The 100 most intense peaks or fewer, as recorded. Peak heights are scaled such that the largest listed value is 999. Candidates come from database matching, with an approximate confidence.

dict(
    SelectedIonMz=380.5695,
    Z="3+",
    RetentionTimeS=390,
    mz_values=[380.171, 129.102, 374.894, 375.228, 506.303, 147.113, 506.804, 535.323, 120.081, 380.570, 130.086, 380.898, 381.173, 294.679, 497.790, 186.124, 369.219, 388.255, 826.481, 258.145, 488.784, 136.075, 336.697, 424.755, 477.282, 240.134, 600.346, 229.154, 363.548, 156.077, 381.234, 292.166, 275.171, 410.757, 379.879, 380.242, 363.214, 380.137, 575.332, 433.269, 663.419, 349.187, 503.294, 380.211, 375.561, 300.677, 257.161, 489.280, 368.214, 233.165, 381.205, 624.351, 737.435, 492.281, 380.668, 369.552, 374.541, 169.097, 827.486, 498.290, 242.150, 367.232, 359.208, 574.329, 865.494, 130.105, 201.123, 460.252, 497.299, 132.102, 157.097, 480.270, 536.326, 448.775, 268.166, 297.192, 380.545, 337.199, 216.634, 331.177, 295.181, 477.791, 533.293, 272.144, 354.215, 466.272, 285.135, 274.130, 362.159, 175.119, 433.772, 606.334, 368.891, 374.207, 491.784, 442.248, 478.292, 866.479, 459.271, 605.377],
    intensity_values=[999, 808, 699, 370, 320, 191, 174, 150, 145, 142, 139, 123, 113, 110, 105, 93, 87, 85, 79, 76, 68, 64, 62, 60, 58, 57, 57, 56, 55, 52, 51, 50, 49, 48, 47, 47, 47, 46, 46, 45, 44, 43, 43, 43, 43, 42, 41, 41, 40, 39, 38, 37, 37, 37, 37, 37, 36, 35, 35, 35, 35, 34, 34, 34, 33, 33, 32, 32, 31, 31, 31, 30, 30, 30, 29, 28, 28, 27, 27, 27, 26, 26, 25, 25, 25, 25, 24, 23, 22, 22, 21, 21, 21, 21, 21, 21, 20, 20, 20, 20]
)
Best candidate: KGKYKFLQK (prob. 99%)
Calculated monoisotopic mass: 1138.6863 Da | Mass error: +0.4 ppm | Share of listed intensity explained: 60% | Bonds covered: 8 of 8 | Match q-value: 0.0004 | From protein: Microfibrillar-associated protein 1 (MFAP1, P55081) | Protein positions: 332-340 | Organism: Homo sapiens | Neutral mass: 1138.687 Da | Order taken from the database: none
Annotated peaks:
* 120.081 = Imm-F
* 129.102 = y(1)-H2O+
* 130.086 = y(1)-NH3+
* 130.105 = y(1)-H2O+ iso1
* 136.075 = Imm-Y
* 147.113 = y(1)+
* 169.097 = b(2)-NH3+
* 186.124 = b(2)+
* 242.150 = internal LQ
* 257.161 = y(2)-H2O+
* 258.145 = y(2)-NH3+
* 268.166 = y(4)++
* 275.171 = y(2)+
* 292.166 = internal KY
* 294.679 = b(5)-NH3++
* 295.181 = b(5)-NH3++ iso1
* 297.192 = b(3)-NH3+
* 349.187 = internal GKY
* 368.214 = b(6)-NH3++
* 374.894 = p-NH3+++
* 375.228 = p-NH3+++ iso1
* 375.561 = p-NH3+++ iso2
* 380.570 = p+++
* 388.255 = y(3)+
* 424.755 = b(7)-NH3++
* 433.269 = b(7)++
* 433.772 = b(7)++ iso1
* 459.271 = b(4)-H2O+
* 460.252 = b(4)-NH3+
* 477.282 = b(4)+
* 477.791 = y(7)++
* 478.292 = y(7)++ iso1
* 488.784 = b(8)-NH3++
* 497.299 = b(8)++
* 497.790 = y(8)-NH3++
* 498.290 = y(8)-NH3++ iso1
* 506.303 = y(8)++
* 506.804 = y(8)++ iso1
* 535.323 = y(4)+
* 536.326 = y(4)+ iso1
* 605.377 = b(5)+
* 663.419 = y(5)+
* 826.481 = y(6)+
* 827.486 = y(6)+ iso1

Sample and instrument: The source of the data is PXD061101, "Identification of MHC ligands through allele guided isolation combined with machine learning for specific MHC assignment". The origin of the sample is Homo sapiens. Sample conditions: strain: LP-1; material: cell line MHC class I immunopeptides; extract: sequential acetonitrile elution (mix). Take into account that no protease digestion was applied to these peptides. Instrument used: Q Exactive. Fragmentation used: HCD.